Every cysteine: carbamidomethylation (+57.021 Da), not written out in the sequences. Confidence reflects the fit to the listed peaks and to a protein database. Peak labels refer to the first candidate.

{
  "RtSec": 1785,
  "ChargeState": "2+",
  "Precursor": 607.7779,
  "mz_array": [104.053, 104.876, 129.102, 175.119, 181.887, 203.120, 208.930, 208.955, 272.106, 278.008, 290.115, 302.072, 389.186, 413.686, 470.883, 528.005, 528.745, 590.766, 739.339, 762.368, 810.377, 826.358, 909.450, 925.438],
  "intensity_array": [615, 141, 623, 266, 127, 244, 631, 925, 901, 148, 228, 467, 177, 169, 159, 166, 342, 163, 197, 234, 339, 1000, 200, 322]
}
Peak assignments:
826.358 y(7)
272.106 b(3)-H2O
104.053 M immonium
528.745 y(9)++
925.438 y(8)
175.119 y(1)
762.368 y(7)-CH4SO
290.115 b(3)
739.339 y(6)
389.186 b(4)
413.686 y(7)++
Proposed sequence: ASMVSSSDM(ox)KR
ID confidence: confident, 99%
Other candidates: none found
PTMs: oxidation on M9; Chemical formula: C46H83N15O19S2; Calculated mass: 1213.5431 Da; Bonds covered: 5 of 10; Measured neutral mass: 1213.541 Da; Residues the ladder does not order: A1-S2, S6-K10

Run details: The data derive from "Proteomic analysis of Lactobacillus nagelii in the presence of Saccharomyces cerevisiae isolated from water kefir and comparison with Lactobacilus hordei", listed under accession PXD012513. Experimental condition: organism: Liquorilactobacillus hordei; strain: TMW 1.1822; material: whole culture cells; treatment: none (single culture); time: 10 hour; medium: water kefir medium. The digesting enzyme was trypsin. Acquisition: HCD on Q Exactive HF.